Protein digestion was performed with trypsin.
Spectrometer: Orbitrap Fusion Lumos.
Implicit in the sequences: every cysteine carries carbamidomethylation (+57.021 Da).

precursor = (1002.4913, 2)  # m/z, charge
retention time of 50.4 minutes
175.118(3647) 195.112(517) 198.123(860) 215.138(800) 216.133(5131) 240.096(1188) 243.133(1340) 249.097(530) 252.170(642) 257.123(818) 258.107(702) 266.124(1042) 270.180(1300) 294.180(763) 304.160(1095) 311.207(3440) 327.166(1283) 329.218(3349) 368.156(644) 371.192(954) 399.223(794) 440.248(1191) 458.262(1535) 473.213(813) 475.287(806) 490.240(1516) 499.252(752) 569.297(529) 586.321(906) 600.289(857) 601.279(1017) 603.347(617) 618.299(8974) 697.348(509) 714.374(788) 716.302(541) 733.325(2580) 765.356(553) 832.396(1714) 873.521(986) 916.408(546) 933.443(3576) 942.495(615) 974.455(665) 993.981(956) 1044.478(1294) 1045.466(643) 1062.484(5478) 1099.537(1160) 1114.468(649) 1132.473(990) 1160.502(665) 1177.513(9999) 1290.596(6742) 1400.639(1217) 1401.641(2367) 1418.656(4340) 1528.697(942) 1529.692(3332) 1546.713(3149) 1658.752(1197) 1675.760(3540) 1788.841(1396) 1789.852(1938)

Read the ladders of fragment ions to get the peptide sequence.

Given a precursor m/z of 1002.4913 and a charge of 2+, the neutral mass equals 2002.968 Da.

The y ladder begins at 19.018 (water plus a proton) and is read from the C-terminus:
y1 175.118: +156.100 = R
y2 304.160: +129.042 = E
y3 490.240: +186.080 = W
y4 618.299: +128.059 = Q
y5 733.325: +115.026 = D
y6 832.396: +99.071 = V
y7 933.443: +101.047 = T
y8 1062.484: +129.041 = E
y9 1177.513: +115.029 = D
y10 1290.596: +113.083 = L/I
y11 1418.656: +128.060 = Q
y12 1546.713: +128.057 = Q
y13 1675.760: +129.047 = E
y14 1788.841: +113.081 = L/I
Going from the last y ion to the whole peptide (MH+): 215.13 = a gap that could be K + S

Stepping through the b ions from the N-terminus, beginning from a proton (1.007):
b2 216.133: +215.126 = a gap that could be K + S
b3 329.218: +113.085 = L/I
b4 458.262: +129.044 = E
b5 586.321: +128.059 = Q
b6 714.374: +128.053 = Q
b8 942.495: +228.121 = a gap that could be D + L/I, or E + V

Combined: [gap 215.126]LEQQLDETVDQWER. These steps give only the mass of each gap. L = Leu or Ile.

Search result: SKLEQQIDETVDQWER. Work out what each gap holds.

The gap of 215.126 is SK, calculated 215.127.
The peptide's calculated mass is 2002.960 Da.

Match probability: 99%
Peaks accounted for: 175.118 y1, 198.123 b2-H2O, 215.138 LE-CO internal, 216.133 b2, 240.096 EQ-H2O internal, 243.133 LE internal, 257.123 QQ internal, 258.107 EQ internal, 304.160 y2, 311.207 b3-H2O, 329.218 b3, 371.192 LEQ internal, 440.248 b4-H2O, 458.262 b4, 473.213 y3-NH3, 490.240 y3, 499.252 LEQQ internal, 569.297 b5-NH3, 586.321 b5, 600.289 y4-H2O, 601.279 y4-NH3, 618.299 y4, 697.348 b6-NH3, 714.374 b6, 716.302 y5-NH3, 733.325 y5, 765.356 y12-NH3 2+, 832.396 y6, 916.408 y7-NH3, 933.443 y7, 942.495 b8, 993.981 prec-NH3 2+, 1044.478 y8-H2O, 1045.466 y8-NH3, 1062.484 y8, 1177.513 y9, 1290.596 y10, 1400.639 y11-H2O, 1401.641 y11-NH3, 1418.656 y11, 1528.697 y12-H2O, 1529.692 y12-NH3, 1546.713 y12, 1675.760 y13, 1788.841 y14, 1789.852 y14 isotope